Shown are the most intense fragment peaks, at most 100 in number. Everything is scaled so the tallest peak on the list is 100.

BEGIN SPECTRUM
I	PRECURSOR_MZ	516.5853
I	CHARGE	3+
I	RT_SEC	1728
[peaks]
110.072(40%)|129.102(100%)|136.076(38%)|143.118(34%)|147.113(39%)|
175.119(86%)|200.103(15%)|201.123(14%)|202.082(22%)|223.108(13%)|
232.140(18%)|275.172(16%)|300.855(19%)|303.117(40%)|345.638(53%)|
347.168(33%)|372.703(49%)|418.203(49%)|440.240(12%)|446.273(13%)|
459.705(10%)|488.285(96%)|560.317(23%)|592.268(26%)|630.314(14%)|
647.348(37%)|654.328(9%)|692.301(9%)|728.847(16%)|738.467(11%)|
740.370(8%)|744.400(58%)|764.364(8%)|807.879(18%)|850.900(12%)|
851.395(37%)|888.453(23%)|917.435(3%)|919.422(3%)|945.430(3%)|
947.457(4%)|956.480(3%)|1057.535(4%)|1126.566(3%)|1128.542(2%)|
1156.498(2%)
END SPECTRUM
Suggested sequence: NSSNTGVGSPSNTIGR
Match probability: 0.99
Mods: none
Calculated mass: 1546.7336 Da
Error: +0.3 ppm
Backbone bonds with an ion: 9 of 15
Protein match: CLIP-associating protein 1 (Clasp1, Q80TV8)
Protein positions: 1080-1095
Protein's organism: Mus musculus
Measured neutral mass: 1546.734 Da
Residues whose order the peaks leave open: N1-S2, N4-V7, G8-S9, T13-I14
Fragment annotation: y1 at 175.119 | y2 at 232.140 | y4 at 446.273 | y5 at 560.317 | y6 at 647.348 | y7 at 744.400 | y7++ at 372.703 | y9 at 888.453 | y13++ at 630.314 | b2 at 202.082

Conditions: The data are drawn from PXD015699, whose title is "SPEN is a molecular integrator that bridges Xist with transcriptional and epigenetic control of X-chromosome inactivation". The sample was taken from Mus musculus. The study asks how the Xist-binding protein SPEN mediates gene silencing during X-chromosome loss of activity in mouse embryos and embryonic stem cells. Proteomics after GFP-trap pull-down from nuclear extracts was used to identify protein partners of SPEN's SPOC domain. Recorded for this sample: material: nuclear extract; extract: GFP-trap immunoprecipitate. Digestion protease: trypsin. Acquisition details: instrument Q Exactive HF-X, fragmentation HCD.